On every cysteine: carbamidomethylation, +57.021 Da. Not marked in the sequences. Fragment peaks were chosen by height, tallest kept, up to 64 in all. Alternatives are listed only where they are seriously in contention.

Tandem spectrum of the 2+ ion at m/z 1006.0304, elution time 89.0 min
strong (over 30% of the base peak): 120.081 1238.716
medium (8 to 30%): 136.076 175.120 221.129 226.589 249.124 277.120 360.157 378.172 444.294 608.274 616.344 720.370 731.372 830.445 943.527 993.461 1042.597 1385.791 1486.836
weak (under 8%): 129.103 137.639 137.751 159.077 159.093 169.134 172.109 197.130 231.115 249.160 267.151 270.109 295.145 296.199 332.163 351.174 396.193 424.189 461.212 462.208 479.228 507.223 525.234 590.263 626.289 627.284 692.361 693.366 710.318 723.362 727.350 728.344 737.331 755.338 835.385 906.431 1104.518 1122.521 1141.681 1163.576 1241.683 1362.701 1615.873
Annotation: y12 at 1238.72, imm. F at 120.08, b2 at 249.12, a2 at 221.13, y6 at 616.34, y4 at 444.29, y13 at 1385.79, y9 at 943.53, int. FE at 277.12, y10 at 1042.60, y1 at 175.12, b5-H2O at 608.27, y14 at 1486.84, y7 at 731.37, y8 at 830.45, b3 at 396.19, b4 at 525.23, b4-H2O at 507.22, b6-H2O at 755.34, b5 at 626.29, int. PV at 197.13, int. FF at 295.15, int. FF-CO at 267.15, int. PV-CO at 169.13, b2-H2O at 231.12, int. FFE at 424.19, int. PVV at 296.20, y15 at 1615.87
Likeliest peptide: TFFETFPVVLVDGDGIVR [confident]
Modified residues: none; Calculated monoisotopic mass: 2010.0462 Da; Mass error: +0.0 ppm; Explained intensity: 64%; Cleavages seen: 12 of 17; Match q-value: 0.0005; Taxon: Arabidopsis thaliana; Neutral mass: 2010.046 Da

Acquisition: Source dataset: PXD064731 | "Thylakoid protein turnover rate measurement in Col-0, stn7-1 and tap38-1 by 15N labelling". The sample was sourced from Arabidopsis thaliana. The sample: strain: Col-0; genotype: wild type; treatment: 15N metabolic labelling. Digestion enzyme: trypsin. The instrument was Orbitrap Exploris 240, and the fragmentation method was HCD.